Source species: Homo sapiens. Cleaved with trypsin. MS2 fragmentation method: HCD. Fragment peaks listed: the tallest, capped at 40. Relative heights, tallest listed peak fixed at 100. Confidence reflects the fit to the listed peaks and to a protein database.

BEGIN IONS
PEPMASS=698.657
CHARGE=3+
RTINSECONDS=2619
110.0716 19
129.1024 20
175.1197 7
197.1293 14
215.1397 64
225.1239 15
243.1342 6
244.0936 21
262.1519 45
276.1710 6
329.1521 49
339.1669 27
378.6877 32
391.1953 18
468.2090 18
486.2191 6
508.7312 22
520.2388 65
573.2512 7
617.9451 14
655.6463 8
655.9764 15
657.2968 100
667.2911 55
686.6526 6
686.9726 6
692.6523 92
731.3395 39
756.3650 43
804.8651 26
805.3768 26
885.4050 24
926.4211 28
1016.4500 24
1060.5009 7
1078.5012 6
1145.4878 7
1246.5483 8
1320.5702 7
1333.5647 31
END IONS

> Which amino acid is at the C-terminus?
Residue: arginine (R).

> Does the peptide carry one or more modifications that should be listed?
No.

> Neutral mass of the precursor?
The expression (m/z − 1.00728) × 3 evaluates to 2092.949 Da.

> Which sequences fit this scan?
ELNEFKSTEMEVHEESR
Match probability: 99%

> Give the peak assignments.
657.2968 y5+; 692.6523 precursor-H2O+++; 520.2388 y4+; 215.1397 a2+; 667.2911 y11++; 329.1521 y5++; 262.1519 y2+; 756.3650 y6+; 731.3395 y12++; 378.6877 y6++; 1333.5647 y11+; 926.4211 y15++; 339.1669 b3-H2O+; 804.8651 y13++; 1016.4500 y8+; 885.4050 y7+; 508.7312 y8++; 244.0936 internal NE; 110.0716 H immonium; 391.1953 y3+; 468.2090 b4-H2O+; 225.1239 b2-H2O+; 617.9451 y15+++; 1246.5483 y10+; 573.2512 y9++; 1320.5702 b11-H2O+; 1145.4878 y9+; 175.1197 y1+; 1060.5009 b9-H2O+; 1078.5012 b9+; 486.2191 b4+; 243.1342 b2+; 276.1710 internal FK